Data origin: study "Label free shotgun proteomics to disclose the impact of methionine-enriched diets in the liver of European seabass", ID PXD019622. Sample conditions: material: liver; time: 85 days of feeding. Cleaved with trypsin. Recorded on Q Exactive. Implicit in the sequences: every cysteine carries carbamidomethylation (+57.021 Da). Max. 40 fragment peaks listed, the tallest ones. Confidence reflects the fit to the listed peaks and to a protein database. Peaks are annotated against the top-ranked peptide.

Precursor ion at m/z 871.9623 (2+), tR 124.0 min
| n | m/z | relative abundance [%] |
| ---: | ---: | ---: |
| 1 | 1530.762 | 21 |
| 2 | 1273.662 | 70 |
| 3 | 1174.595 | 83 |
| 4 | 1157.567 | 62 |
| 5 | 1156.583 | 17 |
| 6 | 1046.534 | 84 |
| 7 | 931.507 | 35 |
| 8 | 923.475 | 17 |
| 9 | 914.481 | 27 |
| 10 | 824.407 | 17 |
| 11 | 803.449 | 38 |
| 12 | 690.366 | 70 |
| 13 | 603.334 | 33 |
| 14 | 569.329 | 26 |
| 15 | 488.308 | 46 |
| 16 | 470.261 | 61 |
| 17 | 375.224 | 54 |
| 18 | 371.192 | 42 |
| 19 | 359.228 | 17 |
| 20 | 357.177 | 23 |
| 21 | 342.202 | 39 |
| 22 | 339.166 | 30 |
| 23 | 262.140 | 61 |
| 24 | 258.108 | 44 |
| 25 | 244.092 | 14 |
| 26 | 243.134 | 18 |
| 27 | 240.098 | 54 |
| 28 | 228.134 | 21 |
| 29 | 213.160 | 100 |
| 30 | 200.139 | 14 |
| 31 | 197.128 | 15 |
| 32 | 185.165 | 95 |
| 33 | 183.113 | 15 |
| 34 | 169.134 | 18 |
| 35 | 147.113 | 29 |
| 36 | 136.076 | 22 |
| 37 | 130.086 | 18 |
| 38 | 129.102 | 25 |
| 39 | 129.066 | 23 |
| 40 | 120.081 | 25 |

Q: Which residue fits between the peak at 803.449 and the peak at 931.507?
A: The difference is 128.058, which corresponds to glutamine (Q), residue mass 128.059.

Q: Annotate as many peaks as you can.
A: y1+ = 147.113, y2+ = 262.140, y3+ = 375.224, y4+ = 488.308, y5+ = 603.334, y6+ = 690.366, y7+ = 803.449, y8+ = 931.507, y9+ = 1046.534, y10+ = 1174.595, y11+ = 1273.662, y13+ = 1530.762, b2+ = 213.160, b3+ = 342.202, b4+ = 470.261, b5+ = 569.329, y1-H2O+ = 129.102, y1-NH3+ = 130.086, y8-NH3+ = 914.481, y10-H2O+ = 1156.583, y10-NH3+ = 1157.567, a2+ = 185.165, int(QV-CO) = 200.139, int(QV) = 228.134, int(EQ-H2O) = 240.098, int(LE) = 243.134, int(QD) = 244.092, int(EQ) = 258.108, int(EQV-H2O) = 339.166, int(EQV) = 357.177, int(LEQ) = 371.192

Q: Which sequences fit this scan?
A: VLEQVQDQLSDILDK
ID confidence: very strong